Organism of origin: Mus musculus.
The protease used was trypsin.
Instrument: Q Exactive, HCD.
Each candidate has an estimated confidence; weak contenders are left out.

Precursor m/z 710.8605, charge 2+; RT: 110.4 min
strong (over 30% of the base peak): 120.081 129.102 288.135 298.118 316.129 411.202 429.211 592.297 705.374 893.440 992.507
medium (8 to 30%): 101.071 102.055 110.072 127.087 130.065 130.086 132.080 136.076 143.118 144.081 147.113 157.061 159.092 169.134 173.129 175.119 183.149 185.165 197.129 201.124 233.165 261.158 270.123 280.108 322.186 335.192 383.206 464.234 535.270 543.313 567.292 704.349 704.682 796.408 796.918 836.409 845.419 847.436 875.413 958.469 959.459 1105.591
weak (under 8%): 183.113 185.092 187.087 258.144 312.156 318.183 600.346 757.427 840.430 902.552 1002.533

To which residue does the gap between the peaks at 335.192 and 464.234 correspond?
Taking the difference yields 129.042, in agreement with glutamate (E), residue mass 129.043.

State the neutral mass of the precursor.
Evaluating 2 × (m/z − 1.00728) gives 1419.706 Da.

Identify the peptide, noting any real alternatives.
EWLVGMLGAESTK (prob. 99%)

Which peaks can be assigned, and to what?
102.055: a1, 129.102: y1-H2O, 130.086: y1-NH3, 147.113: y1, 159.092: imm(W), 288.135: a2, 298.118: b2-H2O, 316.129: b2, 335.192: y3, 411.202: b3-H2O, 429.211: b3, 464.234: y4, 535.270: y5, 567.292: b5-H2O, 592.297: y6, 705.374: y7, 836.409: y8, 893.440: y9, 992.507: y10, 1105.591: y11